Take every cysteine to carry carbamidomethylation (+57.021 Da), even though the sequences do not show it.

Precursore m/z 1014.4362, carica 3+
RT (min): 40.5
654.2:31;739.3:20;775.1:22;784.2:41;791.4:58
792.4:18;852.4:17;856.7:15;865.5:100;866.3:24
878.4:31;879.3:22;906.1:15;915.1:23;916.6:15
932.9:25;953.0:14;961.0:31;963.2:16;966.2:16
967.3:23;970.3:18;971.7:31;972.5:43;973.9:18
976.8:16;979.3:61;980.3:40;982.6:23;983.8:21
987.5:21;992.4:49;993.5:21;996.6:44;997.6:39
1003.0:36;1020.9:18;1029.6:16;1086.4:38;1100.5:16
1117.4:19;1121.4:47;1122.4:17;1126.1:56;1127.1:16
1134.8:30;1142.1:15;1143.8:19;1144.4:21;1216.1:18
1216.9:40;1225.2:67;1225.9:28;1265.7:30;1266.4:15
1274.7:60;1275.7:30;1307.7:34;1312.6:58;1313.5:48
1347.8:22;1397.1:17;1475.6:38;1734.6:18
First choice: DNTYVYDLDNVYCVWENSPDFEAGR (very strong, 99%)
Modifications: only the fixed ones
Chemical formula: C134H185N33O47S
Theoretical neutral mass: 3040.2821 Da
Share of listed intensity explained: 55%
Order not shown by the fragments: D1-Y4, C13-V14, P19-R25
Peak annotations: {"739.3": "b6-17", "775.1": "y13-18^2+", "784.2": "y13^2+", "791.4": "y7", "792.4": "y7 iso1", "865.5": "y14^2+", "878.4": "y8", "879.3": "y8 iso1", "906.1": "y15-18^2+", "915.1": "y15^2+", "961.0": "b15^2+", "963.2": "y16-18^2+", "967.3": "b8-17", "971.7": "y16^2+", "992.4": "y9", "993.5": "y9 iso1", "1029.6": "y17^2+", "1086.4": "y18^2+", "1121.4": "y10", "1122.4": "y10 iso1", "1126.1": "b18^2+", "1143.8": "y19^2+", "1216.1": "y20-18^2+", "1225.2": "y20^2+", "1274.7": "y21^2+", "1307.7": "y11", "1312.6": "b11", "1313.5": "b11 iso1", "1475.6": "b12", "1734.6": "b14"}

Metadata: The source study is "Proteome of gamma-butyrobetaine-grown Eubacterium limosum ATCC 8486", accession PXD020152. Species of origin: Eubacterium limosum. Sample details: strain: ATCC 8486; genome: CP019962.1; material: cells; treatment: gamma-butyrobetaine as growth substrate; dose: 50 mM; medium: defined anaerobic low salt medium. The proteins underwent trypsin digestion. Tandem mass spectra were obtained on Orbitrap Fusion. The fragment scans are low resolution (about ±0.5 m/z).